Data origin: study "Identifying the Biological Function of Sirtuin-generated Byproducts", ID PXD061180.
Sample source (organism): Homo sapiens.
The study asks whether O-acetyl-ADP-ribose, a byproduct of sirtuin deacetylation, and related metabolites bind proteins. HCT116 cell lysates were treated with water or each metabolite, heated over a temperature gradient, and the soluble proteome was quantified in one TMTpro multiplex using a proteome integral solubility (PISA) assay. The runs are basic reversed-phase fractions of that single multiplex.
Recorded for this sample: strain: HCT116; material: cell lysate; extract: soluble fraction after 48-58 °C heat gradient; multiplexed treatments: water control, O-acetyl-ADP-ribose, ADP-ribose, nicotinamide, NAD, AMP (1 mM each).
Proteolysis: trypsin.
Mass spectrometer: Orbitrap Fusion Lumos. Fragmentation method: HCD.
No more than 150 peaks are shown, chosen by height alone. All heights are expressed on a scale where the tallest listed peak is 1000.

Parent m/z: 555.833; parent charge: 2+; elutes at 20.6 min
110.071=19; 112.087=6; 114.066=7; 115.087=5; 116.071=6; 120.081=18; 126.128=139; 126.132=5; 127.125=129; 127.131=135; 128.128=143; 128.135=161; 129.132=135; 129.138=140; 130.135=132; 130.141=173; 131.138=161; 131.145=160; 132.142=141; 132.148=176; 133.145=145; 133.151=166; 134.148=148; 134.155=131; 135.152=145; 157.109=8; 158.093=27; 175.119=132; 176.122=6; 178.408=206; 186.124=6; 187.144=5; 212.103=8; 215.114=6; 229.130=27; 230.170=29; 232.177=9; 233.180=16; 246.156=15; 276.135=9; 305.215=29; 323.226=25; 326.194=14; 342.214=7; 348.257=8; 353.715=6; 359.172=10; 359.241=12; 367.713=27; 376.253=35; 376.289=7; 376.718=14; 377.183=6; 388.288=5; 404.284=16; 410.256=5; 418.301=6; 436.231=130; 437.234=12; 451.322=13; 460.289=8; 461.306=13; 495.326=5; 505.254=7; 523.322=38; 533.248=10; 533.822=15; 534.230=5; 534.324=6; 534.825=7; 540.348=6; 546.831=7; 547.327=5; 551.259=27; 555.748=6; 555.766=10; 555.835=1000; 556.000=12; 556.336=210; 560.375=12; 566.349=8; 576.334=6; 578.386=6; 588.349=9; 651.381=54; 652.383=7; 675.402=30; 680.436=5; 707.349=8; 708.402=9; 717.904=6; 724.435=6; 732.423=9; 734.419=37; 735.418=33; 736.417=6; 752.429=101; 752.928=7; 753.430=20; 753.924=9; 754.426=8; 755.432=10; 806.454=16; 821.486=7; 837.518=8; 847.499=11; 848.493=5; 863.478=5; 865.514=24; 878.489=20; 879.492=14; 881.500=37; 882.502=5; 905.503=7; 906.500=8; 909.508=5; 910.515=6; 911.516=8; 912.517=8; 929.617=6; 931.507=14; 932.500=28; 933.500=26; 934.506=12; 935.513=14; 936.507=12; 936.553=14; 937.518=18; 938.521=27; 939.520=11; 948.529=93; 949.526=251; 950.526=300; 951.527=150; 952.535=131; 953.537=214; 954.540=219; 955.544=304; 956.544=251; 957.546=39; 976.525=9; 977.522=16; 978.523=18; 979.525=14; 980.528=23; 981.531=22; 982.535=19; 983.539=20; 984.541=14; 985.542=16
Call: [TMTpro]-AFQTIAR (confidence 0.80) / [TMTpro]-AFQTLAR (confidence 0.15)
I/L variants: identical fragment masses.
Neutral mass: 1109.651 Da
Peak annotations for the first candidate: 112.087 [Imm-R-NH3] | 120.081 [Imm-F] | 126.128 [reporter ion] | 126.132 [reporter ion] | 127.125 [reporter ion] | 127.131 [reporter ion] | 128.128 [reporter ion] | 128.135 [reporter ion] | 129.132 [reporter ion] | 129.138 [reporter ion] | 130.135 [reporter ion] | 130.141 [reporter ion] | 131.138 [reporter ion] | 131.145 [reporter ion] | 132.142 [reporter ion] | 132.148 [reporter ion] | 133.145 [reporter ion] | 133.151 [reporter ion] | 134.148 [reporter ion] | 134.155 [reporter ion] | 135.152 [reporter ion] | 157.109 [y1-H2O] | 158.093 [y1-NH3] | 175.119 [y1] | 176.122 [y1 isotope] | 229.130 [y2-NH3] | 246.156 [y2] | 305.215 [whole tag] | 342.214 [y3-NH3] | 348.257 [a1] | 359.241 [y3] | 376.253 [b1] | 460.289 [y4] | 495.326 [a2] | 523.322 [b2] | 546.831 [p-H2O++] | 547.327 [p-H2O++ isotope] | 555.835 [p++] | 556.336 [p++ isotope] | 588.349 [y5] | 651.381 [b3] | 652.383 [b3 isotope] | 724.435 [a4] | 734.419 [b4-H2O] | 735.418 [b4-H2O isotope] | 736.417 [b4-H2O 2nd isotope] | 752.429 [b4] | 753.430 [b4 isotope] | 837.518 [a5] | 847.499 [b5-H2O] | 865.514 [b5] | 936.553 [b6]